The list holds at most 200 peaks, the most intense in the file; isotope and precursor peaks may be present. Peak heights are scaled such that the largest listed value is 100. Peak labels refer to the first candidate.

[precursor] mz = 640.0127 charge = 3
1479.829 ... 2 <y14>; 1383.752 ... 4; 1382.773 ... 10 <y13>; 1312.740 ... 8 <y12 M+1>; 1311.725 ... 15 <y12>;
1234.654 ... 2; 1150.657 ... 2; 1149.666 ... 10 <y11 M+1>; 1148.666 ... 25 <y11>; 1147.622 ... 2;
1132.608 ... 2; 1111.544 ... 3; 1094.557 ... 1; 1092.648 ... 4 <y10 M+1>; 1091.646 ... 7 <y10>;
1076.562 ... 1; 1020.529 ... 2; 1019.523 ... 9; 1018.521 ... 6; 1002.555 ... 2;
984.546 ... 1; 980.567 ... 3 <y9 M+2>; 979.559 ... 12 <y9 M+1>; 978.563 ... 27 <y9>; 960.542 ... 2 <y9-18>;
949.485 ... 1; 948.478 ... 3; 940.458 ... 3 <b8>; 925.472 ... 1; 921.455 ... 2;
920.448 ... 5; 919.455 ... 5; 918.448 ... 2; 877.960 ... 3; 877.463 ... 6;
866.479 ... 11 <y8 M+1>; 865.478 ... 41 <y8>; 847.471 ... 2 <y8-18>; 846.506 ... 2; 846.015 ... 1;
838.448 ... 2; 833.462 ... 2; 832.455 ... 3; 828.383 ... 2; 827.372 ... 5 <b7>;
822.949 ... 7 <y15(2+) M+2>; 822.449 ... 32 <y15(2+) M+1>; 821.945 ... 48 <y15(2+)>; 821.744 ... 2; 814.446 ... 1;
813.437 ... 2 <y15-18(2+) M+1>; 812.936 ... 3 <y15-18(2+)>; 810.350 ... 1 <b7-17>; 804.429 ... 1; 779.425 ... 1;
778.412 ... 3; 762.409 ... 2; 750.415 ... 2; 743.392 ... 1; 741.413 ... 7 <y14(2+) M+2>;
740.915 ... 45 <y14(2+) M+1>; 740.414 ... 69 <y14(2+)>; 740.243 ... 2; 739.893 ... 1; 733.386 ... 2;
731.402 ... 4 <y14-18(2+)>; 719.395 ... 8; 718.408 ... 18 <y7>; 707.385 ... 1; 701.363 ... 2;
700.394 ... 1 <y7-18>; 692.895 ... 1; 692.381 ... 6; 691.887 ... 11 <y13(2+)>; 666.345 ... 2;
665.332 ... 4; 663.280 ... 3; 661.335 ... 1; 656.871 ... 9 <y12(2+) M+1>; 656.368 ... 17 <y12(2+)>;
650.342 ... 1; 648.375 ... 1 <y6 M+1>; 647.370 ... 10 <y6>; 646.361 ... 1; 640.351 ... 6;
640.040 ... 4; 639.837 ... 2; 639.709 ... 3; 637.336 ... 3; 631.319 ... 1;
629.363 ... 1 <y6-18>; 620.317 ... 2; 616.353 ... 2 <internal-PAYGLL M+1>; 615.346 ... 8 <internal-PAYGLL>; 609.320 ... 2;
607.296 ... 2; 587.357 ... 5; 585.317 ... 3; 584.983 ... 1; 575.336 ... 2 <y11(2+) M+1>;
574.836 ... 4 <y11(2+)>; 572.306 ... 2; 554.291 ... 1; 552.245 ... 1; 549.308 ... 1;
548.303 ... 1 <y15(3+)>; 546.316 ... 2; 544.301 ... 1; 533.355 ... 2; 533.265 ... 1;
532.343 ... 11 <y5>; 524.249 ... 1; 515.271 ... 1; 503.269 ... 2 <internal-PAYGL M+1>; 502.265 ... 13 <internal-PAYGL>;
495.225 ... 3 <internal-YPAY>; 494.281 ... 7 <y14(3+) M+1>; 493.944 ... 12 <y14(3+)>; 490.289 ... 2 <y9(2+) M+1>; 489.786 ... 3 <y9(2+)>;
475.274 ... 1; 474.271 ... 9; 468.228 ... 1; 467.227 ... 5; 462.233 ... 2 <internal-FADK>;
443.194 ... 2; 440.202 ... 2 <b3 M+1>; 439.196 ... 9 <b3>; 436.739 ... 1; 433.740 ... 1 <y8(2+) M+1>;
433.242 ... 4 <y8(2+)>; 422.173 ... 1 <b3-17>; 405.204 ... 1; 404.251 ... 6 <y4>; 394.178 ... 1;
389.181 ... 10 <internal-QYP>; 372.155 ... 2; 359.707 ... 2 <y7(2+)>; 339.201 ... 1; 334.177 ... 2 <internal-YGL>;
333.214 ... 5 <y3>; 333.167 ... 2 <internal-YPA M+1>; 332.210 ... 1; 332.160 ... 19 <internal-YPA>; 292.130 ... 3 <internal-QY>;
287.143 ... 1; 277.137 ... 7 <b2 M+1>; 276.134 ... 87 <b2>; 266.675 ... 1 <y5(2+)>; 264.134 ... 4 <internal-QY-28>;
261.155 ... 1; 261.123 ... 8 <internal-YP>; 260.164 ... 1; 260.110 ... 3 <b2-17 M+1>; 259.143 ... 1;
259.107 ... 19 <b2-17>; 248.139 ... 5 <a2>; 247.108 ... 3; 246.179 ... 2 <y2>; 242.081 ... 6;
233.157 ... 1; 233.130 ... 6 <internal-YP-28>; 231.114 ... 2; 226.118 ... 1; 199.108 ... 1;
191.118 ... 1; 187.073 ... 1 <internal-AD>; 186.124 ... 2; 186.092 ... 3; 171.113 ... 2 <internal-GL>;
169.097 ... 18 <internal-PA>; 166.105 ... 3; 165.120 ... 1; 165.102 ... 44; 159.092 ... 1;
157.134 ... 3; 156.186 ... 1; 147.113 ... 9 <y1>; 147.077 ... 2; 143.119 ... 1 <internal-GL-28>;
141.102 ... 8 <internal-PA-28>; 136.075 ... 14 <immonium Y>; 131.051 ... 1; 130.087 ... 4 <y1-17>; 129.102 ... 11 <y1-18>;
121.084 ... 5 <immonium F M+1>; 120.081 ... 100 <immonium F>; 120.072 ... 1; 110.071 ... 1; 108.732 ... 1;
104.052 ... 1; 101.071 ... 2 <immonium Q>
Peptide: FQYPAYGLLFADKASVK
Confidence: fairly high, 90%
Other possibilities: none in contention
Modified residues: none; Molecular formula: C93H136N20O24; Monoisotopic mass: 1917.0036 Da; Matched intensity: 77%; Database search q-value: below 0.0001; Protein match: Uncharacterized protein (Amuc_0513, B2UNY1); Position in protein: 355-371; Order not fixed by the main ion series: F1-Q2

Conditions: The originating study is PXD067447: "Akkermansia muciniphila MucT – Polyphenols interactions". Organism of origin: Akkermansia muciniphila ATCC BAA-835. Sample conditions: strain: MucT (ATCC BAA-835); material: cells; medium: basal medium; treatment: vehicle control; time: 21 h. The enzyme used for digestion was trypsin. The instrument was Orbitrap Exploris 480, and the fragmentation method was HCD.